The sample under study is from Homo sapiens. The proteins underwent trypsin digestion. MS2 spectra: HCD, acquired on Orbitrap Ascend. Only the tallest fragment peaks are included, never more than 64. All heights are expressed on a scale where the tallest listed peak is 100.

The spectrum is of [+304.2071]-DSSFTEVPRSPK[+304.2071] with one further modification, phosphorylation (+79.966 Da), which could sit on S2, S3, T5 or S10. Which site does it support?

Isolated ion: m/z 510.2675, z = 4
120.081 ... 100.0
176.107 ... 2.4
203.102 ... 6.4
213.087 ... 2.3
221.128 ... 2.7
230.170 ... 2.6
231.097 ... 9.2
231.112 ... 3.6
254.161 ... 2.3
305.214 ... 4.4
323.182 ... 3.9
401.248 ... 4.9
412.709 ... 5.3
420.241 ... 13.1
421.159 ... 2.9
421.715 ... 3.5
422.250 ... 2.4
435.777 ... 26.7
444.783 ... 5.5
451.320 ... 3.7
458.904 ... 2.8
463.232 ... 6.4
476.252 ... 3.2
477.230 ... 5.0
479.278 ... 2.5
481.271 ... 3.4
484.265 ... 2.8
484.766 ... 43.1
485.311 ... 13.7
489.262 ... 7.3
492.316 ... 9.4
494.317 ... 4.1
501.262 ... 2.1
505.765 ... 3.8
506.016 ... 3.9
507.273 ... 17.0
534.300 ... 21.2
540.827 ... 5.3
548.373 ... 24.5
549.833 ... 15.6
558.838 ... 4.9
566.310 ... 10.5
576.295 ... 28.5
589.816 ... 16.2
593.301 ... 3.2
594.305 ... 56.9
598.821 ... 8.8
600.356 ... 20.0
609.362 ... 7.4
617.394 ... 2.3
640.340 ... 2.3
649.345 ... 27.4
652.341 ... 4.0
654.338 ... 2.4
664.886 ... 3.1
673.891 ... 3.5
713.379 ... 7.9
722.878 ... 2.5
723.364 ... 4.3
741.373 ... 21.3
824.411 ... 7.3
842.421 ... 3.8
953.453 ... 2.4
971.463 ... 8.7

[+304.2071]-DSSFTEVPRS[+79.9663]PK[+304.2071], modified at S10. Judged by y5^2+ at 484.766, y6^2+ at 534.300 and y7^2+ at 598.821, the fit is to S10 and not to T5. On the basis of y5^2+ at 484.766, b3 at 594.305 and y8^2+ at 649.345, the site that fits is S10, not S3. ion(s): y5^2+ at 484.766, b3 at 594.305 and y8^2+ at 649.345 | fits: S10 | does not fit: S2.

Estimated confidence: very strong, 99%
Explained peaks: imm(F) at 120.08, int. TE-28 at 203.10, int. TE-18 at 213.09, int. TE at 231.10, int. PR at 254.16, whole tag at 305.21, b1 at 420.24, int. PRS[+79.9663] at 421.16, y5-98^2+ at 435.78, y1 at 451.32, y5-17^2+ at 476.25, int. FTEV at 477.23, a2 at 479.28, y5^2+ at 484.77, y6-98^2+ at 485.31, b2-18 at 489.26, prec-18^4+ at 505.77, prec-17^4+ at 506.02, b2 at 507.27, y6^2+ at 534.30, y2 at 548.37, y7-98^2+ at 549.83, a3 at 566.31, b3-18 at 576.30, y7-18^2+ at 589.82, b3 at 594.31, y7^2+ at 598.82, y8-98^2+ at 600.36, y3-98 at 617.39, y8-18^2+ at 640.34, y8^2+ at 649.35, y9-98^2+ at 673.89, a4 at 713.38, y9^2+ at 722.88, b4-18 at 723.36, b4 at 741.37, b5-18 at 824.41, b5 at 842.42, b6-18 at 953.45, b6 at 971.46